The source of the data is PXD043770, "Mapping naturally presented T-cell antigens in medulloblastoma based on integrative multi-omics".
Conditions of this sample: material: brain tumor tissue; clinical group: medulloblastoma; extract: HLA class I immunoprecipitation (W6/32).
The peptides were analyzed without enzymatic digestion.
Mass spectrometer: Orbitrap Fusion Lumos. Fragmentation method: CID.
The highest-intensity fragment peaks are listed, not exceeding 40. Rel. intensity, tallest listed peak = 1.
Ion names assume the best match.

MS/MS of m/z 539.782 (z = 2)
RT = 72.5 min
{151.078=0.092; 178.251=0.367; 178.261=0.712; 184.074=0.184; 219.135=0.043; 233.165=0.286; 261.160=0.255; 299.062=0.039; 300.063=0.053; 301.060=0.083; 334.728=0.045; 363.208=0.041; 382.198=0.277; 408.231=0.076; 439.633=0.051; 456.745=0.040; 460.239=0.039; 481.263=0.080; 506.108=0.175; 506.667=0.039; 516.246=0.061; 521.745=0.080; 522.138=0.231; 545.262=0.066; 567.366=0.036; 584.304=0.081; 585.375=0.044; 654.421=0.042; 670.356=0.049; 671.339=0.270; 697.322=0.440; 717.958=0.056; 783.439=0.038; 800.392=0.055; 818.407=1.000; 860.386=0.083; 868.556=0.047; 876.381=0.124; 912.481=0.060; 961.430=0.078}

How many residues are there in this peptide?
Length: 9 residues.

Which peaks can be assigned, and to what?
584.30 = y5, 671.34 = y6, 818.41 = y7, 261.16 = b2, 408.23 = b3, 697.32 = b6, 800.39 = y7-H2O, 233.17 = a2

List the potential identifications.
- FLFSSDHLI [very high]
Likely interfering peptide: AISDFYYTV, charge 2, m/z 539.76; its peaks: 219.14 = y2, 382.20 = y3, 545.26 = y4, 860.39 = b7, 961.43 = b8